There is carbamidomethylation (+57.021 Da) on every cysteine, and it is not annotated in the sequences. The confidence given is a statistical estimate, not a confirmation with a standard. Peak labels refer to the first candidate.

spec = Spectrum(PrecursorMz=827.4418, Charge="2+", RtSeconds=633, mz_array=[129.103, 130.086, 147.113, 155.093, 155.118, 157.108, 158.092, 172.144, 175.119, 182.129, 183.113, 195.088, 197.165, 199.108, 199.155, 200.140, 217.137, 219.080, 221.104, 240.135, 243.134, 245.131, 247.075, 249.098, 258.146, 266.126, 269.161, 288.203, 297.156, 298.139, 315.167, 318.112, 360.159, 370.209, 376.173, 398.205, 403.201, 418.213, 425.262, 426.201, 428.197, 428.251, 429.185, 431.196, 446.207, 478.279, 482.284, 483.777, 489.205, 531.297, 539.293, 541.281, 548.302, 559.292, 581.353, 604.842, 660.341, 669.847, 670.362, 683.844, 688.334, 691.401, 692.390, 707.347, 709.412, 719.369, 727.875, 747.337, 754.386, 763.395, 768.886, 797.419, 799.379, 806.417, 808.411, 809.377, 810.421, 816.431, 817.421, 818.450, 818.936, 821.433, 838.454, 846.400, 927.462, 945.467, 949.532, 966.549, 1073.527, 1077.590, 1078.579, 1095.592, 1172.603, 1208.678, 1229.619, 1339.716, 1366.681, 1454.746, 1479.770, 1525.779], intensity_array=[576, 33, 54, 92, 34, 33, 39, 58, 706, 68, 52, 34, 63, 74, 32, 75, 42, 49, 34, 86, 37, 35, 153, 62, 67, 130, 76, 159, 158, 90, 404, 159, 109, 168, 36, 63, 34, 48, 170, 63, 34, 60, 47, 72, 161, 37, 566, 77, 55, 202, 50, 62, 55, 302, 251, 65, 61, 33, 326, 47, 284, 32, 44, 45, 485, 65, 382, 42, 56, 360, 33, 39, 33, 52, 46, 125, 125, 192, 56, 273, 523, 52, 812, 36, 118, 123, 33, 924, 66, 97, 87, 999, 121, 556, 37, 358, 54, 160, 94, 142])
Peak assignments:
y1-H2O: 157.11
y1-NH3: 158.09
a2: 172.14
y1: 175.12
b2-H2O: 182.13
b2-NH3: 183.11
internal GH: 195.09
b2: 200.14
internal ML-CO: 217.14
internal DM-CO: 219.08
internal EK-H2O: 240.14
internal LE: 243.13
internal ML: 245.13
internal DM: 247.08
internal EK: 258.15
y2: 288.20
b3-H2O: 297.16
b3-NH3: 298.14
b3: 315.17
internal ADM: 318.11
internal DML: 360.16
a4: 418.21
y3: 425.26
b4-H2O: 428.20
b4-NH3: 429.19
internal ADML: 431.20
b4: 446.21
y4: 482.28
y8^2: 483.78
internal DMLE: 489.21
a5: 531.30
y9-H2O^2: 539.29
b5-H2O: 541.28
y9^2: 548.30
b5: 559.29
y5: 581.35
y10^2: 604.84
a6: 660.34
y11^2: 670.36
b12^2: 683.84
b6: 688.33
y6-NH3: 692.39
y6: 709.41
y12-NH3^2: 719.37
y12^2: 727.88
y13-H2O^2: 754.39
y13^2: 763.40
b7: 816.43
p-NH3^2: 818.94
y7-NH3: 821.43
y7: 838.45
b8-H2O: 927.46
b8: 945.47
y8-NH3: 949.53
y8: 966.55
b9: 1073.53
y9-H2O: 1077.59
y9: 1095.59
b10: 1172.60
y10: 1208.68
b11: 1229.62
y11: 1339.72
b12: 1366.68
y12: 1454.75
b13: 1479.77
y13: 1525.78
Peptide call: KADMLEKEQVGHIR, 0.99
Modifications: none
Theoretical neutral mass: 1652.8668 Da
Share of listed intensity explained: 82%
Bonds covered: 13 of 13
Protein match: Serine/threonine-protein kinase 38 (STK38, Q15208)
Location: 122-135
Stretches of unproven order: none

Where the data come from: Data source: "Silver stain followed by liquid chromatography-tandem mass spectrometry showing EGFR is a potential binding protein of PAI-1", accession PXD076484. The sample is from Homo sapiens. Anti-Flag affinity gel immunoprecipitation from Panc-1 lysates, Flag-peptide elution, gel electrophoresis with silver stain, LC-MS/MS on Q Exactive Plus. Conditions of this sample: strain: Panc-1; material: pancreatic ductal adenocarcinoma cells; treatment: pull-down with bait Flag-PAI-1; extract: anti-Flag immunoprecipitate. Proteolytic enzyme: trypsin. Mass spectrometer Q Exactive Plus, fragmentation HCD.